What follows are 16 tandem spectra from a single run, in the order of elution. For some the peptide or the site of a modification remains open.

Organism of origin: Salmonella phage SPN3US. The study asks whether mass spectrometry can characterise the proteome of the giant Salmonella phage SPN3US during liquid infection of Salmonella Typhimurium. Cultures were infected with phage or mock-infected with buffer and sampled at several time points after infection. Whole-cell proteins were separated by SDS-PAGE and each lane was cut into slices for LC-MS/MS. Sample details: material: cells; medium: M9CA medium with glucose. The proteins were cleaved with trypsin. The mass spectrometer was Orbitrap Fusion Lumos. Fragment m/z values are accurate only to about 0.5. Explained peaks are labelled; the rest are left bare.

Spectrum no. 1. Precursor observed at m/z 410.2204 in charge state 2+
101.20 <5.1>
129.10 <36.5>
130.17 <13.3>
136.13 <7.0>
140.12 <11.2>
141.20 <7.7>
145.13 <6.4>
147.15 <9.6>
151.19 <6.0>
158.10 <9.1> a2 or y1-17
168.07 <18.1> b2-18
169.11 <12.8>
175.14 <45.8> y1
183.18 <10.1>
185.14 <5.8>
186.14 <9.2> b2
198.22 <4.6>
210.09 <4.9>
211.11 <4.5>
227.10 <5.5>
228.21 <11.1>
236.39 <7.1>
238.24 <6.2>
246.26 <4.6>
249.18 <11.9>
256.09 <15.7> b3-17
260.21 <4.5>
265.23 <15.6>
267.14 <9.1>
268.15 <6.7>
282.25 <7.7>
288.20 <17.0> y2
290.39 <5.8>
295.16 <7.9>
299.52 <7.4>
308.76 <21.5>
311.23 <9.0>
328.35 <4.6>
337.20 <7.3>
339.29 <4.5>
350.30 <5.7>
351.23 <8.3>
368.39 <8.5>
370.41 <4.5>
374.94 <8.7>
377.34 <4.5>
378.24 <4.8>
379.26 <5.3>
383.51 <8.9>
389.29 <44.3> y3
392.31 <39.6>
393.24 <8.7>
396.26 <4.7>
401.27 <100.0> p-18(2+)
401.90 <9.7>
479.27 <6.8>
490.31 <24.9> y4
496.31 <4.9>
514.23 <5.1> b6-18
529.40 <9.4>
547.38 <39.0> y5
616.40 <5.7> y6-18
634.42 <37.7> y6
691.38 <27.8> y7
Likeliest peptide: QGSGTTIR [almost certain, 99%]

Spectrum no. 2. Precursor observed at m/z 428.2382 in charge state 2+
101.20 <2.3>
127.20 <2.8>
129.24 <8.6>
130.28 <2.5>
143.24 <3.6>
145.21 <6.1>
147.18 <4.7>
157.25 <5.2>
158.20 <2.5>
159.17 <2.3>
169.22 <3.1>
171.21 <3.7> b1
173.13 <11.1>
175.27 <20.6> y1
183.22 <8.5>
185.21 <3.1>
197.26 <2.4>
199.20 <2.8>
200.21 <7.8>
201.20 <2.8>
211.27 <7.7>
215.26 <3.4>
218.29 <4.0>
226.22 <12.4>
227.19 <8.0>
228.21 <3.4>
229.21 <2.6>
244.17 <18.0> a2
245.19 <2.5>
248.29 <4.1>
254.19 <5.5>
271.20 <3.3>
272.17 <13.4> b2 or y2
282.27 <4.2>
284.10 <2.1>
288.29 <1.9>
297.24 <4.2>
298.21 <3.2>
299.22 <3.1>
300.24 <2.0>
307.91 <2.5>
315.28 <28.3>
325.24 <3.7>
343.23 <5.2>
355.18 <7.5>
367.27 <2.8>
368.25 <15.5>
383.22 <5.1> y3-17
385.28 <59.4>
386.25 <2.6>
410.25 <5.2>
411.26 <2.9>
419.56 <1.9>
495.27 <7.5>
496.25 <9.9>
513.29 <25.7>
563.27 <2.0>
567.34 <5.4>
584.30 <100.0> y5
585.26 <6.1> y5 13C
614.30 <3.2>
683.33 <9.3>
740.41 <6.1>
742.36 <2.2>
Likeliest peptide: [+42.0106]-KTPSQPR [about even, 60%]; or K[+42.0106]TPSQPR [less likely, 15%]; or SERPAPAK [less likely, 10%]

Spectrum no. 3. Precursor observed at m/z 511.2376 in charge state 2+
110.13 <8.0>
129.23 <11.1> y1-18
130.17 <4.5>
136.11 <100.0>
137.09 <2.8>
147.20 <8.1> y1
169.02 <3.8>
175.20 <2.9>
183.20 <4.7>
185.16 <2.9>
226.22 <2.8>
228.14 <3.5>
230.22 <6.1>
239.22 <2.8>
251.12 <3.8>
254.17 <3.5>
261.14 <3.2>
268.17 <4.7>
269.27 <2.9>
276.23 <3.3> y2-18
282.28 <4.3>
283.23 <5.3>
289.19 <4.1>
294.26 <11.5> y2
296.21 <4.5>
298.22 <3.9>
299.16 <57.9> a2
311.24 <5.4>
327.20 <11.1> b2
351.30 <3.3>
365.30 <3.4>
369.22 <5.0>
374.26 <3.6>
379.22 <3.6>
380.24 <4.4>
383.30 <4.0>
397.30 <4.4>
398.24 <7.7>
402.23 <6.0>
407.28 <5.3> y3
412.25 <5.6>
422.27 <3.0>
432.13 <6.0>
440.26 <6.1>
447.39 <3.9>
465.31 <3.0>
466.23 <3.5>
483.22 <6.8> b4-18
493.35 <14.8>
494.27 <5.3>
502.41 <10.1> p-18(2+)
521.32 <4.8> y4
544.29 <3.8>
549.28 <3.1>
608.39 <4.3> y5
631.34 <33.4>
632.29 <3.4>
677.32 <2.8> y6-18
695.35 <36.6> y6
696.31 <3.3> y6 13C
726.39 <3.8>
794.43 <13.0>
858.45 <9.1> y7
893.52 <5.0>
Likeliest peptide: YYSSNLM[+15.9949]K [almost certain, 99%]

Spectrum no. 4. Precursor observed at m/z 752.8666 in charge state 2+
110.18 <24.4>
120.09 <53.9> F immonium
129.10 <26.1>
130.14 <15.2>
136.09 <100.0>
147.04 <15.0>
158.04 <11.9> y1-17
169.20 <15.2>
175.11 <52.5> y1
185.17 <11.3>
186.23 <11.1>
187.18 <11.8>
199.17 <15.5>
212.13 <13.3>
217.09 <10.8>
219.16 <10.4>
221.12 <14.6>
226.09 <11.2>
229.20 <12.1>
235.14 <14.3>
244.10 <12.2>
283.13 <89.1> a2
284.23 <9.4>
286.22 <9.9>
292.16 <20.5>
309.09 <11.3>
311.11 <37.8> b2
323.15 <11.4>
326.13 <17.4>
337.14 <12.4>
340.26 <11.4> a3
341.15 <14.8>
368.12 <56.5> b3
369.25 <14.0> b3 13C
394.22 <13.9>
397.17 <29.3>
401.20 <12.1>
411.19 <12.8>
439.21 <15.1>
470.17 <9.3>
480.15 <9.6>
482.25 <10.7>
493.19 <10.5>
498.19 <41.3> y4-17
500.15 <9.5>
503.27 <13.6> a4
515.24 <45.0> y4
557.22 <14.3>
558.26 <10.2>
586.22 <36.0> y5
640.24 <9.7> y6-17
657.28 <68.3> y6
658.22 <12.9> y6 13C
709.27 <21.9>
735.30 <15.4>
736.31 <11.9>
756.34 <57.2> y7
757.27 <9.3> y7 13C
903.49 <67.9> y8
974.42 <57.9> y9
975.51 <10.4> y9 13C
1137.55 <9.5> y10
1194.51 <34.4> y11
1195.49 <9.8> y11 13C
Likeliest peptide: YFGYAFVAAPNER [almost certain, 99%]

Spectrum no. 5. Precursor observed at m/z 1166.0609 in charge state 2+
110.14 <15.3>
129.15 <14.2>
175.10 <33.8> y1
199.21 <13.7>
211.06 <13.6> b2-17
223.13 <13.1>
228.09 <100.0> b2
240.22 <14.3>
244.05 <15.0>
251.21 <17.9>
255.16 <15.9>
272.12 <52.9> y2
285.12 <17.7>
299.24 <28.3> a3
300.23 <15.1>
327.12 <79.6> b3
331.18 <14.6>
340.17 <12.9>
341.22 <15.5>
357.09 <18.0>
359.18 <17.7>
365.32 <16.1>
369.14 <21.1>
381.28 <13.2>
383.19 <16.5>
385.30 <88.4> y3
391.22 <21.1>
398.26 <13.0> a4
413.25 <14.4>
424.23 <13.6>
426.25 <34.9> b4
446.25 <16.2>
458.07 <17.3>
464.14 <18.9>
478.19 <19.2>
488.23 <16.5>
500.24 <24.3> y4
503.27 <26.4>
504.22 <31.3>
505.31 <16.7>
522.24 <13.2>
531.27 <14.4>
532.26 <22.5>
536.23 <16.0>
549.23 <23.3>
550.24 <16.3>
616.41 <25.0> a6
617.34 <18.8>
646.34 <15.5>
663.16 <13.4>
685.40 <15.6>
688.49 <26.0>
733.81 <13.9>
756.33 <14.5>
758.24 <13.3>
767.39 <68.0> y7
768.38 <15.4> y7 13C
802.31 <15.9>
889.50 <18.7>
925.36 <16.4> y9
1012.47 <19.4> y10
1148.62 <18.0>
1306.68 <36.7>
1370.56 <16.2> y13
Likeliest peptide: VQVVMSDMAPNM[+15.9949]SGTPAVDIPR [more likely than not, 80%]; or VQVVMSDM[+15.9949]APNMSGTPAVDIPR [less likely, 15%]; or VQVVM[+15.9949]SDMAPNMSGTPAVDIPR [less likely, 5%]

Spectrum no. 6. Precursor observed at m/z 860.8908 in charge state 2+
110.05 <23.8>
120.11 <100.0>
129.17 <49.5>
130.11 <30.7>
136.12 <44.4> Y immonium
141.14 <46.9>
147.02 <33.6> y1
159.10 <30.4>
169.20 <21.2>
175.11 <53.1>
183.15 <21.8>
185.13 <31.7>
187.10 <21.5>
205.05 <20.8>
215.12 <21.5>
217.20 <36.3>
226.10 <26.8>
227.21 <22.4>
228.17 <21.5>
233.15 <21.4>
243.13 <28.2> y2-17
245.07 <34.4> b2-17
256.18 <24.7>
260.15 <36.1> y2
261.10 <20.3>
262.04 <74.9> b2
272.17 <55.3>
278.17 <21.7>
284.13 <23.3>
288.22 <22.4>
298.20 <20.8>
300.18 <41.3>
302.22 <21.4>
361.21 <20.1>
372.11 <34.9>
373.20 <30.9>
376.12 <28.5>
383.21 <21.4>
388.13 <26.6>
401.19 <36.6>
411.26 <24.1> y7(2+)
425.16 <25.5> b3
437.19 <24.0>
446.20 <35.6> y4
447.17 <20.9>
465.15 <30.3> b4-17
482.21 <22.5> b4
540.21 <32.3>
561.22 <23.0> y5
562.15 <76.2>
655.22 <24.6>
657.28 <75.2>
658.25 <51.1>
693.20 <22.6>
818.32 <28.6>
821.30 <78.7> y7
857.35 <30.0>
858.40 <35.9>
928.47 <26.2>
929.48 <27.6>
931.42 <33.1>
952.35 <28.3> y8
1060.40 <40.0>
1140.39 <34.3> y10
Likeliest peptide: FNYGVGMMPYDADIK [almost certain, 99%]

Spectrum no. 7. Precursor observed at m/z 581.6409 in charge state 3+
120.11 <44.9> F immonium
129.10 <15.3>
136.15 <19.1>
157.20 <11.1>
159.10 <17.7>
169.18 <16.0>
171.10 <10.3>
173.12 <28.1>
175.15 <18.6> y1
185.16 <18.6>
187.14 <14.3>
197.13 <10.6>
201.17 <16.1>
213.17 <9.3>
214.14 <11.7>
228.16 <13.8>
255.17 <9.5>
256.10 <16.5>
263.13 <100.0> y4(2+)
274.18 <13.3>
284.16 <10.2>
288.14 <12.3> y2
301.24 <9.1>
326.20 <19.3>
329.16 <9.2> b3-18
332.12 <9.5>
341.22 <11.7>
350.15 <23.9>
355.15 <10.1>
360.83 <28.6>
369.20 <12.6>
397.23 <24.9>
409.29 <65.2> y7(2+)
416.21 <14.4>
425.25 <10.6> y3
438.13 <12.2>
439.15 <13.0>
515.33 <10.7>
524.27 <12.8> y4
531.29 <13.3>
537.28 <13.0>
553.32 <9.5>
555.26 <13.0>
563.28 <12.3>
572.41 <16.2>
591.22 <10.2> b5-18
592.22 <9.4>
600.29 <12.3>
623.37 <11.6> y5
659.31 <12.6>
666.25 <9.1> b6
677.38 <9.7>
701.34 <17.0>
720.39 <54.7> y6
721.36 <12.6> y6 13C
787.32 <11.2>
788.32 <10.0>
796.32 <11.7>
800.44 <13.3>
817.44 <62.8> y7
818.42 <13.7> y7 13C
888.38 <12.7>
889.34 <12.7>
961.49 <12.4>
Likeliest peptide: FAQDM[+15.9949]GFLPPVVHIR [almost certain, 99%]

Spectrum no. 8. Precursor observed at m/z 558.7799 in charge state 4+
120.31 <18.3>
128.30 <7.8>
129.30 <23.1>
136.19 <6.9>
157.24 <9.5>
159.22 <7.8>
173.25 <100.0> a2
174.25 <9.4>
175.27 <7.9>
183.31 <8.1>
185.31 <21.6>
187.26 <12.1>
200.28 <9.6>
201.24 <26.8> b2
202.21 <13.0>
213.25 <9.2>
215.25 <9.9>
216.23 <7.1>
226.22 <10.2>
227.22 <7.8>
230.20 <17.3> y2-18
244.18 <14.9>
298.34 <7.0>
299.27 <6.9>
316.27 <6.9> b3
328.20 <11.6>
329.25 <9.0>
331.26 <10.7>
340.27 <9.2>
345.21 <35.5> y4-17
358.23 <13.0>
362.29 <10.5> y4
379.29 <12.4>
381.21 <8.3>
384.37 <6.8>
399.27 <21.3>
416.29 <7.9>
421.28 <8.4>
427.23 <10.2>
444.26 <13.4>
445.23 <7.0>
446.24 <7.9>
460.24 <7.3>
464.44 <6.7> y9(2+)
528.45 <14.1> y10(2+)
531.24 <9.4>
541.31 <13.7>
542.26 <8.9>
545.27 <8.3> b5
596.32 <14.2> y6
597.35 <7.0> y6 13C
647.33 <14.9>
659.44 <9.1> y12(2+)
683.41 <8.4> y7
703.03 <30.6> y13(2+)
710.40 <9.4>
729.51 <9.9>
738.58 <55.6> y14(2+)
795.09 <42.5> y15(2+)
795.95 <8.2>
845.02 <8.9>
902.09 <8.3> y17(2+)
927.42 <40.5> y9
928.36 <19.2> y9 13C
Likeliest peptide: SLDNDVIASFDKPFSPHGGTK [almost certain, 99%]

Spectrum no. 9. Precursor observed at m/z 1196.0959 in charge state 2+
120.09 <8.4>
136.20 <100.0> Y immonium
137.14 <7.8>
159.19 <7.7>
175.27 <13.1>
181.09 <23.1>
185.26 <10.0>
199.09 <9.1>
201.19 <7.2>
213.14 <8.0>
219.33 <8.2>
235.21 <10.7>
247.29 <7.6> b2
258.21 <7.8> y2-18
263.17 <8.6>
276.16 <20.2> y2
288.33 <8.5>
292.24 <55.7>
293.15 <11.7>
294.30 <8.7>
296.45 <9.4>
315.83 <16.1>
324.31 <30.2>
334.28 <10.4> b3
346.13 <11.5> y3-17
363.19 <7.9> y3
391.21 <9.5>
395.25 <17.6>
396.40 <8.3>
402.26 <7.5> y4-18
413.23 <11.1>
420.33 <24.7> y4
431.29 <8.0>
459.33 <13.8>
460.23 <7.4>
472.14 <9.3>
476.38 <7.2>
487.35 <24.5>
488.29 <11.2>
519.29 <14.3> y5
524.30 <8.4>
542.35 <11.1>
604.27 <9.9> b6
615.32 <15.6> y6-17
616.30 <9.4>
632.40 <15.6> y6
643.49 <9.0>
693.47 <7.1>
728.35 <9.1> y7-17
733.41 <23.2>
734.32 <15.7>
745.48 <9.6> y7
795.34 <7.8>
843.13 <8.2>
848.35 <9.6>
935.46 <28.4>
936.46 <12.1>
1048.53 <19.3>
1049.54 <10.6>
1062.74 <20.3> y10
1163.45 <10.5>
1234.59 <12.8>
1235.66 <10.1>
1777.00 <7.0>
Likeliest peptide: FVSVNGTM[+15.9949]LSNYPGYIIVGSEK [highly likely, 90%]

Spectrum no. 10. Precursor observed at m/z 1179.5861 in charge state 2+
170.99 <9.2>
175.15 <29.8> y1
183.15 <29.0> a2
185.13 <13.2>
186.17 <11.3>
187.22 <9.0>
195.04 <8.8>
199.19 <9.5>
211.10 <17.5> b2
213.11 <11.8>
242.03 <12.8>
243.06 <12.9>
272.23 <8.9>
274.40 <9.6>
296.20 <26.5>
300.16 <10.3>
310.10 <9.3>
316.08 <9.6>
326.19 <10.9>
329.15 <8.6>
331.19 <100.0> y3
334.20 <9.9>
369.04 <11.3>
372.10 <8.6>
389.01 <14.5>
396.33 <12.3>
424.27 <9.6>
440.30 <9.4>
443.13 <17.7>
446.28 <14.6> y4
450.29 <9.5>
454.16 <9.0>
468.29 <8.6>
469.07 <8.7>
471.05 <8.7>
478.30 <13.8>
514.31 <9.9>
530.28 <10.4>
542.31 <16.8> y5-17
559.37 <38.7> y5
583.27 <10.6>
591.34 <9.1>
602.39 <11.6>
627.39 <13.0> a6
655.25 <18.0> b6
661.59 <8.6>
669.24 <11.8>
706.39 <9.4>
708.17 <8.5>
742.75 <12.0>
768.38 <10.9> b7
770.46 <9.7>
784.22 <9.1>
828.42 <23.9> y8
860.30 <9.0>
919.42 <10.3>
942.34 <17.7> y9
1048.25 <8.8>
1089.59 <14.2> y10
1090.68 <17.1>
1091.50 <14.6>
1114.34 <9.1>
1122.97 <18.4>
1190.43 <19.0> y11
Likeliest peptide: LPPTM[+15.9949]VIDDAVTFNGPDIDGVR [almost certain, 99%]

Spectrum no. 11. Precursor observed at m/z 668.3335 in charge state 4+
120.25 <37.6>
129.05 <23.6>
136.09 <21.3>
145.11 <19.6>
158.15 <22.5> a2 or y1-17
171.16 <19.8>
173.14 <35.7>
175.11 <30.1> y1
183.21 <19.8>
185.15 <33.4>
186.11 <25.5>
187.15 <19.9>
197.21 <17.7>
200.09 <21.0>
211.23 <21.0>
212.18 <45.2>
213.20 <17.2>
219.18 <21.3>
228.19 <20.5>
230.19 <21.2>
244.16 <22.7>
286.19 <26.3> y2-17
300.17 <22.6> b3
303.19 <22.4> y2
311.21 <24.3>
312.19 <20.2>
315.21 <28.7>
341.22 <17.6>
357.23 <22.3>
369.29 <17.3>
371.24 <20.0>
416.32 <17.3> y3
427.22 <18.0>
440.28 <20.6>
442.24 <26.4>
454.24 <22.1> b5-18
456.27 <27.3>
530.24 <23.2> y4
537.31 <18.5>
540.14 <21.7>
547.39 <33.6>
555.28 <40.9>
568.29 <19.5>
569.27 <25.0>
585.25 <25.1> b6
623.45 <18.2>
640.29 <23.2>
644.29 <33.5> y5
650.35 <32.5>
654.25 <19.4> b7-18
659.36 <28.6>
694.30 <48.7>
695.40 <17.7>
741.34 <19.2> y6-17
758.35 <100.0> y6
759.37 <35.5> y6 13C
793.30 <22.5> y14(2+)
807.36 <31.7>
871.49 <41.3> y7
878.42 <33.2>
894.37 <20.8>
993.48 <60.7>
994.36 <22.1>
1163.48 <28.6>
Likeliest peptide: NANDGISIAQTTEGALNEINNNLQR [highly likely, 90%]

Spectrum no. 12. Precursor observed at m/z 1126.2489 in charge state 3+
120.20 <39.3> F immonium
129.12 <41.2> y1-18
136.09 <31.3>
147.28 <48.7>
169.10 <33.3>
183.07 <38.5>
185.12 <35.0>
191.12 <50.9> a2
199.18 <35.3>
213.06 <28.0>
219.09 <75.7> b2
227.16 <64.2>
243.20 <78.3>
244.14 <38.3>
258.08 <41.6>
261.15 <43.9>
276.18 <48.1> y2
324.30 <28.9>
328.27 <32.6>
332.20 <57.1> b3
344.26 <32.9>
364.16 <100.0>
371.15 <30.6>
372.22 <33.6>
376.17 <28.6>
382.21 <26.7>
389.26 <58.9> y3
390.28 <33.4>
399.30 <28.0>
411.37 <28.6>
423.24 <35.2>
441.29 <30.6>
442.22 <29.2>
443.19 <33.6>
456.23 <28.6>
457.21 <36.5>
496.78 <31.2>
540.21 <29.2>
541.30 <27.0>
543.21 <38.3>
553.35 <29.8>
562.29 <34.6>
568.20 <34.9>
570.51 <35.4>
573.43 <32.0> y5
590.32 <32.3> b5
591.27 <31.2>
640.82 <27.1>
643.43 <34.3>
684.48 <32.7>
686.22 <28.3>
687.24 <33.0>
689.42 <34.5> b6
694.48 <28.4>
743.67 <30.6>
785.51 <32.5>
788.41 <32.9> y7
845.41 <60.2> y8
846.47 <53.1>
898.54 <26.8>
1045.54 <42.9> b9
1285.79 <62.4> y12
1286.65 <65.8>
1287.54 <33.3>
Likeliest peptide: AFLEEVDKLSQQNITM[+15.9949]DLPETLGSQAILEK [highly likely, 90%]

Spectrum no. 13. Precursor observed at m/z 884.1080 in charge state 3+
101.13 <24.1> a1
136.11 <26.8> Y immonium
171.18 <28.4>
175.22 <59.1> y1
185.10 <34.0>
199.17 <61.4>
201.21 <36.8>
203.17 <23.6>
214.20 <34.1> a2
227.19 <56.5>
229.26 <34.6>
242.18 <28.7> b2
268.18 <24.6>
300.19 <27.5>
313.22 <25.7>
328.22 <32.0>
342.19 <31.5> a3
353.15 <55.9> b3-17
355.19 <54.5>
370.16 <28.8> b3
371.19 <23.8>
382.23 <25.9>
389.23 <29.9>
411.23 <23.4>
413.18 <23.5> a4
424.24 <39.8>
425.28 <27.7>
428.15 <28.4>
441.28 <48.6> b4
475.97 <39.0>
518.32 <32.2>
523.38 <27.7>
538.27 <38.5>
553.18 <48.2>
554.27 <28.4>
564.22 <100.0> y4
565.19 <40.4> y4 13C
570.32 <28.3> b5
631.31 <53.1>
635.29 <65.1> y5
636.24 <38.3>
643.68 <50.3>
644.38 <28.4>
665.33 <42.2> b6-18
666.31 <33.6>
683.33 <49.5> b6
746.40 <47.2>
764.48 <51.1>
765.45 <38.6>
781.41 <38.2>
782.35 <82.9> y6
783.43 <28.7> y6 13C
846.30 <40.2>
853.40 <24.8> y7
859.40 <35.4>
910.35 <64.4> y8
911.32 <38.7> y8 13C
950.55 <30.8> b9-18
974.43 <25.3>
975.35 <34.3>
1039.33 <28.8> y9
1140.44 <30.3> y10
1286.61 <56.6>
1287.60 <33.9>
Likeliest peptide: QLQAEIVVSLVDSQTEGAM[+15.9949]APYER [almost certain, 99%]

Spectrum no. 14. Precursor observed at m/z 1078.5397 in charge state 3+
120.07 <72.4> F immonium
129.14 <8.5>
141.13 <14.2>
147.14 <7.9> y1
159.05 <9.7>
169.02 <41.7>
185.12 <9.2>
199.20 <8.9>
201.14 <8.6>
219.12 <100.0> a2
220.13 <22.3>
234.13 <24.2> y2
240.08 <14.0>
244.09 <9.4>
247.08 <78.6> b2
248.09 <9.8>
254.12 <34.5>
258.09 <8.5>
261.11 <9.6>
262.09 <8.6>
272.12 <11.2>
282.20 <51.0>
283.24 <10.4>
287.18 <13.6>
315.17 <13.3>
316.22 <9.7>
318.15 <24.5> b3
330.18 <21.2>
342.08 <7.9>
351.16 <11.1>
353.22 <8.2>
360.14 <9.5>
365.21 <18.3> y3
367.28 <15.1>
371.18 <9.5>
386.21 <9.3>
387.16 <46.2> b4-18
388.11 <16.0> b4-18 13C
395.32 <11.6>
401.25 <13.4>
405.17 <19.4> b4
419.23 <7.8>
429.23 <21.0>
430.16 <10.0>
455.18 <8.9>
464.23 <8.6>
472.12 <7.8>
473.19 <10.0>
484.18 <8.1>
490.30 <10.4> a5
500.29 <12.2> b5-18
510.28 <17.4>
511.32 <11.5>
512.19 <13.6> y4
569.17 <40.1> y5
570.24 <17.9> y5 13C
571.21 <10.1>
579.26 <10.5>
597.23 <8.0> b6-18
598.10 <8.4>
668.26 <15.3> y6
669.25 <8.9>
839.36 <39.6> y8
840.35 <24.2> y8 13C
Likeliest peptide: FVASLPALIDSIEQDGHTC[+57.0215]NLIGNVGFMSK [highly likely, 90%]

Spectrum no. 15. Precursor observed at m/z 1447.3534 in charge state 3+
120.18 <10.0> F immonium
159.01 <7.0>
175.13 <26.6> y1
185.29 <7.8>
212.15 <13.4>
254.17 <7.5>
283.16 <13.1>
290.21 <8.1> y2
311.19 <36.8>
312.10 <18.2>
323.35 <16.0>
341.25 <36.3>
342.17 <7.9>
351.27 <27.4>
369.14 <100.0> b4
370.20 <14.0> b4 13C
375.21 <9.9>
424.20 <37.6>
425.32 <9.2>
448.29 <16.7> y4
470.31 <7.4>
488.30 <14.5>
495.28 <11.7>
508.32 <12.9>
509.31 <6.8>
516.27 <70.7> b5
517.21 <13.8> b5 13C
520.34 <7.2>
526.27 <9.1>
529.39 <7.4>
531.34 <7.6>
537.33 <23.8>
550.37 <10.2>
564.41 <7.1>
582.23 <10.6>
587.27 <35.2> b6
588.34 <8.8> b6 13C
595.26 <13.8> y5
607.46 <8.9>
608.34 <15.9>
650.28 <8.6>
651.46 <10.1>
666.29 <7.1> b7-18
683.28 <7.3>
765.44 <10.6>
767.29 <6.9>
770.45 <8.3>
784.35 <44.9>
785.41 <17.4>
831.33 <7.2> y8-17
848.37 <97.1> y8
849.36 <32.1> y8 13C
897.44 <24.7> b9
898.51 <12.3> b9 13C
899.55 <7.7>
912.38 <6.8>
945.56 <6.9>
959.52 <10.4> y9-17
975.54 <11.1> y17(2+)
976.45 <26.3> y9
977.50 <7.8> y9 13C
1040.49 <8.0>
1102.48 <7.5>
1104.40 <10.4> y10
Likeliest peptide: [-17.0265]-QASVFAPNVLILDQNM[+15.9949]TPSAFFPSSYFTYQQPGVM[+15.9949]SADR [highly likely, 90%]

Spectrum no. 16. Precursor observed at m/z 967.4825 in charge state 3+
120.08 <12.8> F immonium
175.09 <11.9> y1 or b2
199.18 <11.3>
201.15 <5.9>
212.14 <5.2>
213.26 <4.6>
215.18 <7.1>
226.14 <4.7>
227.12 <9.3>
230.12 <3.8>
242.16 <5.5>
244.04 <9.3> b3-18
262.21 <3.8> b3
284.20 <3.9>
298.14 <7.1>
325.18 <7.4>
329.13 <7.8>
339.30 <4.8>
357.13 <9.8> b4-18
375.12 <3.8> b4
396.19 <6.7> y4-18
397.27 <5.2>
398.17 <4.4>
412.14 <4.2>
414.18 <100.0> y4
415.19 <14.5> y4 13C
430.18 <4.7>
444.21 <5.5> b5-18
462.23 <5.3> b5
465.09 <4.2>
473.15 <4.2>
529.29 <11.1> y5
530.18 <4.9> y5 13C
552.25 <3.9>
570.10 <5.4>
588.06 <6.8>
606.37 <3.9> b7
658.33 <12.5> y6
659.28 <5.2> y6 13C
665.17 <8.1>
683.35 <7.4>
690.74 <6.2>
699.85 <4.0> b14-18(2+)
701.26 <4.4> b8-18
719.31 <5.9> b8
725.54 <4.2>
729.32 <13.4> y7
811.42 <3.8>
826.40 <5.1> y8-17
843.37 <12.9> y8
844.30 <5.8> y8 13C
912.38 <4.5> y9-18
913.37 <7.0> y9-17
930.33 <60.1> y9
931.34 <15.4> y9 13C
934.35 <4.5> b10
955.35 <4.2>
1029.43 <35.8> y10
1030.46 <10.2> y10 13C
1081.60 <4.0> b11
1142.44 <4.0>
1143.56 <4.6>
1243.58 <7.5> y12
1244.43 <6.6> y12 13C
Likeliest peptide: SSSLSGSLQSFFTSLQTLVSNAEDPAAR [almost certain, 99%]